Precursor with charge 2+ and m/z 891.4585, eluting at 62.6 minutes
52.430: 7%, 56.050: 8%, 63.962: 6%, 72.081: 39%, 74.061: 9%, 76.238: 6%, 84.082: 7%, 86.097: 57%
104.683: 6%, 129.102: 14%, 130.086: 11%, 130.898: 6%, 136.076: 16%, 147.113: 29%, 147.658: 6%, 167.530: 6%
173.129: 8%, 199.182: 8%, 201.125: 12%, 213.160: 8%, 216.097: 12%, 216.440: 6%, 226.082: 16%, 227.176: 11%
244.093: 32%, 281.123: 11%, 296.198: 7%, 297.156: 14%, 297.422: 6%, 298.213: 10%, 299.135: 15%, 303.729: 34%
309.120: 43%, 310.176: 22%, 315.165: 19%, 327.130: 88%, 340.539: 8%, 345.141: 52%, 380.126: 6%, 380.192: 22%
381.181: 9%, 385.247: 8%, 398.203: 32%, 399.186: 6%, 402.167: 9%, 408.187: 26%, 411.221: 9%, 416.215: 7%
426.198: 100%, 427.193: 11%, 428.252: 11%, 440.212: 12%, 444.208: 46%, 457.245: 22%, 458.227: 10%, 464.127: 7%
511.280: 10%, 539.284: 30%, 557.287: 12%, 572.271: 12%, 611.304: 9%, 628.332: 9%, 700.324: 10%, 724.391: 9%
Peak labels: 147.113 [y1], 310.176 [y2], 457.245 [y3], 572.271 [y4], 700.324 [y6], 244.093 [b2], 345.141 [b3], 444.208 [b4], 129.102 [y1-H2O], 130.086 [y1-NH3], 427.193 [y8-H2O++], 226.082 [b2-H2O], 327.130 [b3-H2O], 426.198 [b4-H2O], 539.284 [b5-H2O], 724.391 [b7-NH3], 216.097 [a2], 416.215 [a4], 173.129 [TV-CO internal], 199.182 [IL-CO internal], 201.125 [TV internal], 213.160 [VI internal], 227.176 [IL internal], 297.156 [NTV-H2O internal], 298.213 [ILA internal], 315.165 [NTV internal], 428.252 [NTVI internal], 72.081 [immonium V], 74.061 [immonium T], 84.082 [immonium K-NH3], 86.097 [immonium L/I], 136.076 [immonium Y]
Hits:
1) ENTVILAIGGNGADFYK 98%
Modified residues: none
Formula: C80H124N20O26
Calculated mass: 1780.8996 Da
Intensity explained: 67%
Source protein: ATP synthase gamma chain (atpG, A0ABM9MW43)
Residues: 116-132
Taxon: Fructobacillus tropaeoli

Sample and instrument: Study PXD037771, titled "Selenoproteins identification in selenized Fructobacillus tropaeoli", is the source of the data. Source organism: Fructobacillus tropaeoli. Sample details: strain: CRL 2034; material: cell-free extract; medium: MRSf; time: 24 h growth; extract: size-exclusion chromatography selenium peak fraction, trypsin digest. The proteins had been digested by trypsin. The instrument was Q Exactive HF, and the fragmentation method was HCD.